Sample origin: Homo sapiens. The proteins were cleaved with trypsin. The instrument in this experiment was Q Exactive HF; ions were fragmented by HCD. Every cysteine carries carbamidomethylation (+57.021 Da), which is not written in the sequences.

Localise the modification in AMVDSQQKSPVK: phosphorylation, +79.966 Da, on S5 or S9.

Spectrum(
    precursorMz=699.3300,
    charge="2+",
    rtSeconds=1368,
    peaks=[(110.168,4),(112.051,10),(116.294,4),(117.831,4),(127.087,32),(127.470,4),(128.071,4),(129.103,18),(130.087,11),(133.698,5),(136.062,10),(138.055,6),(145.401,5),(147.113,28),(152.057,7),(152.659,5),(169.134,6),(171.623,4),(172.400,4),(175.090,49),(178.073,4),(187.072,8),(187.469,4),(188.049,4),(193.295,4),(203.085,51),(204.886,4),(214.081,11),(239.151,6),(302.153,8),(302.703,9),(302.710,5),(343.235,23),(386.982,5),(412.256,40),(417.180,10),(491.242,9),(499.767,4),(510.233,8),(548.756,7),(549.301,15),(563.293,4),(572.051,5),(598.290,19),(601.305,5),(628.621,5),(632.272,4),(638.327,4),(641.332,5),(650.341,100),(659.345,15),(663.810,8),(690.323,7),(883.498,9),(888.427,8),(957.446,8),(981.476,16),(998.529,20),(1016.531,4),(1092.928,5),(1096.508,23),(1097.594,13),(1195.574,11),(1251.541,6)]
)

Site: S9. Peptide: AMVDSQQKS(+79.97)PVK. There is a fit between y4 at 510.233, y5 at 638.327 and b8 at 888.427 and S9, and none between y4 at 510.233, y5 at 638.327 and b8 at 888.427 and S5.

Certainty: 0.99
Ions assigned:
129.10,y1-H2O
130.09,y1-NH3
147.11,y1
175.09,a2
203.09,b2
302.15,b3
343.24,y3
412.26,y4-H3PO4
417.18,b4
491.24,y8++
499.77,y9-H3PO4++
510.23,y4
548.76,y9++
549.30,y10-H3PO4++
598.29,y10++
632.27,b6
638.33,y5
650.34,parent-H3PO4++
663.81,y11++
690.32,parent-H2O++
883.50,y8-H3PO4
888.43,b8
957.45,b9-H3PO4
981.48,y8
998.53,y9-H3PO4
1096.51,y9
1097.59,y10-H3PO4
1195.57,y10
1251.54,b11